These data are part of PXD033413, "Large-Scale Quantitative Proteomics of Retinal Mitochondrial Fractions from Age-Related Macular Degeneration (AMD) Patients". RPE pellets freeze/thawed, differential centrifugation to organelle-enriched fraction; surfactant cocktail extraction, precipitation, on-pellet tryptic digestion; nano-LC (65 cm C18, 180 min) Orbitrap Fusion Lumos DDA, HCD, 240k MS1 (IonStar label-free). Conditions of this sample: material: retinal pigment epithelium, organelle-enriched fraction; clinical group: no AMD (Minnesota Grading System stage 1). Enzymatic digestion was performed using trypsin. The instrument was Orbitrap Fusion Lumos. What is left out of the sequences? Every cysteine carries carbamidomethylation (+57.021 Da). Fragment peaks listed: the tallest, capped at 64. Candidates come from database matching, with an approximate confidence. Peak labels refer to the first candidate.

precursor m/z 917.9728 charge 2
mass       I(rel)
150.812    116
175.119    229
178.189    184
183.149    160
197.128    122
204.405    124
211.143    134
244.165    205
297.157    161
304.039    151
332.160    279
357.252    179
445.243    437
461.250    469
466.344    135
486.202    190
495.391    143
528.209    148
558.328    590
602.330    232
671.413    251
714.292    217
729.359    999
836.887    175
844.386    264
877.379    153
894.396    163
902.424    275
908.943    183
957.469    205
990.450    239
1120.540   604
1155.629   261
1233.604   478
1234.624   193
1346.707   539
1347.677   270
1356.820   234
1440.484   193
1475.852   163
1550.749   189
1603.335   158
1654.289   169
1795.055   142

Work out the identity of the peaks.
- 729.359: y(6)
- 1120.540: y(9)
- 1346.707: y(11)
- 1233.604: y(10)
- 844.386: y(7)
- 602.330: b(7)
- 244.165: y(2)
- 957.469: y(8)
- 486.202: IDPC internal
- 357.252: y(3)

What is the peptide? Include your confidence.
1. AGFGGVLLYIDPCDLPK: 99%

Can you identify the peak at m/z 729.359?
The peak at m/z 729.359 comes from y(6), that is, the last 6 residues (PCDLPK), charge 1+.

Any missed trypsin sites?
Missed cleavages: none.

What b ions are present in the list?
b7.

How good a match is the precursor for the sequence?
The calculated m/z equals 917.9740; accordingly, the error equals -1.3 ppm.